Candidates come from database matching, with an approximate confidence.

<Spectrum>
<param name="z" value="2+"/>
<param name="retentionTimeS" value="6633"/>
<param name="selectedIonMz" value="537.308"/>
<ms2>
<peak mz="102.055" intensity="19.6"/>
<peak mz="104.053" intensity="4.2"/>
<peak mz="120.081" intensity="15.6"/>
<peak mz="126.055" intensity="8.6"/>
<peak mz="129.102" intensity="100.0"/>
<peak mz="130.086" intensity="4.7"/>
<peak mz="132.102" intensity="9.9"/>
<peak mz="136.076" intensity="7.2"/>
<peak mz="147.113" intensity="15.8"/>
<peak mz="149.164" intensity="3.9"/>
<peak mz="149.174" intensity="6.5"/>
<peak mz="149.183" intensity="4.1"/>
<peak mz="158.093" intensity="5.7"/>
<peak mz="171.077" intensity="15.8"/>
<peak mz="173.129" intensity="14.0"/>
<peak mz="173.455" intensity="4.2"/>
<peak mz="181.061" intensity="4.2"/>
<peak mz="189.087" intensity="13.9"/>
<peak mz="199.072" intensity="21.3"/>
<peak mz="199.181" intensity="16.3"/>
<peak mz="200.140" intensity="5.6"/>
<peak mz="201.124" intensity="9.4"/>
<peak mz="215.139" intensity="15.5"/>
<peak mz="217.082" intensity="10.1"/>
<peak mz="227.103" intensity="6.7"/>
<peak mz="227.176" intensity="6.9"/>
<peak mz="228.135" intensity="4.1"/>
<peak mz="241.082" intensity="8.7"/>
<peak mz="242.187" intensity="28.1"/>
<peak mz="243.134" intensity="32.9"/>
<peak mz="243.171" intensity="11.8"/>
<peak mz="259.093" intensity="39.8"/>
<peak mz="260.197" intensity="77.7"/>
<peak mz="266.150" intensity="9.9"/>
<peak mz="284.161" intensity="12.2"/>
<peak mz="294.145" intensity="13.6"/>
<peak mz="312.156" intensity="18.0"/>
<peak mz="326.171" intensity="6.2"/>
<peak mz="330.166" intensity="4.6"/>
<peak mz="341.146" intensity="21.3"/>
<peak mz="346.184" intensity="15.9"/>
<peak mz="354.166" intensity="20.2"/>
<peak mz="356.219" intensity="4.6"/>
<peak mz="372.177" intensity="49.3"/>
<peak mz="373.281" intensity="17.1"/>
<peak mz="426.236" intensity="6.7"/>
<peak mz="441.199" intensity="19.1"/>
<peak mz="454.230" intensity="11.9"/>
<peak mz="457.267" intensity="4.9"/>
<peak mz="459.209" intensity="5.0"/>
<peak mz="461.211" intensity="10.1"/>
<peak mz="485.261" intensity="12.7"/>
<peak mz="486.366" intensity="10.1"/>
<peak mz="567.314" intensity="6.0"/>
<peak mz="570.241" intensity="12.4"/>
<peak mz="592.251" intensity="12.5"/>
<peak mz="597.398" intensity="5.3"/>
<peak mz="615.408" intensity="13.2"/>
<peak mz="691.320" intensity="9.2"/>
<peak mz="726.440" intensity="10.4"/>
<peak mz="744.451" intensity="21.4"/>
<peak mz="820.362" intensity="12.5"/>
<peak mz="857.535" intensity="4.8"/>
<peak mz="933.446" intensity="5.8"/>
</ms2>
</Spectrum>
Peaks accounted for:
132.102 y1 +I
260.197 y2 +K
373.281 y3 +L
486.366 y4 +L
615.408 y5 +E
744.451 y6 +E
857.535 y7 +I
217.082 b2 +ES
330.166 b3 +I
459.209 b4 +E
242.187 y2-H2O
243.171 y2-NH3
597.398 y5-H2O
726.440 y6-H2O
199.072 b2-H2O
312.156 b3-H2O
441.199 b4-H2O
570.241 b5-H2O
102.055 a1
189.087 a2
354.166 int. IEE-H2O
356.219 int. ELL
372.177 int. IEE
485.261 int. IEEL
Candidate sequences:
  ESIEELLKI | tentative
  ESIEEILKI | tentative
Leucine and isoleucine cannot be told apart here.
Neutral mass: 1072.601 Da

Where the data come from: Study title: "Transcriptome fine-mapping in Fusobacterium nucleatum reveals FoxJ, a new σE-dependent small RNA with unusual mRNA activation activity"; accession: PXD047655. Sample source (organism): Fusobacterium nucleatum subsp. nucleatum ATCC 23726. Sample details: strain: ATCC 23726; material: cells; genome: NZ_CP028109.1. The protease here was trypsin. Mass spectrometer Orbitrap Fusion, fragmentation HCD.